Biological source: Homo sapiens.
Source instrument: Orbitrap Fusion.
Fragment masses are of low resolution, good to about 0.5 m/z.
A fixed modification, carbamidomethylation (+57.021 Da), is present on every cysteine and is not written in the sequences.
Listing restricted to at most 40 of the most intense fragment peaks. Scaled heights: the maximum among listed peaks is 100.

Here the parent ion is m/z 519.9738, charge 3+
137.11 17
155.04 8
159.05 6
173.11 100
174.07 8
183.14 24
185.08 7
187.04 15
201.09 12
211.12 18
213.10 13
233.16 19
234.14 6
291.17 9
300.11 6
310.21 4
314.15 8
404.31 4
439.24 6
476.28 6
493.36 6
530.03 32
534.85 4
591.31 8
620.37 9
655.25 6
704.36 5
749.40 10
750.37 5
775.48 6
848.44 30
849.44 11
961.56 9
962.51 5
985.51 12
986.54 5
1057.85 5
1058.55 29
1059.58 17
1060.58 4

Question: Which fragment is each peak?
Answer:
- 155.04: y1
- 291.17: y2
- 404.31: y3
- 620.37: y5
- 749.40: y6
- 848.44: y7
- 961.56: y8
- 1058.55: y9
- 530.03: y9²⁺
- 201.09: b2
- 137.11: y1-H2O
- 183.14: b2-H2O
- 173.11: a2
- 750.37: y6 iso1
- 849.44: y7 iso1
- 962.51: y8 iso1
- 1059.58: y9 iso1

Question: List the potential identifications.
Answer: {"SLGEIPIVESEIK[+8.0142]K[+8.0142]": "confident"}

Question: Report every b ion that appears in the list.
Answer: b2.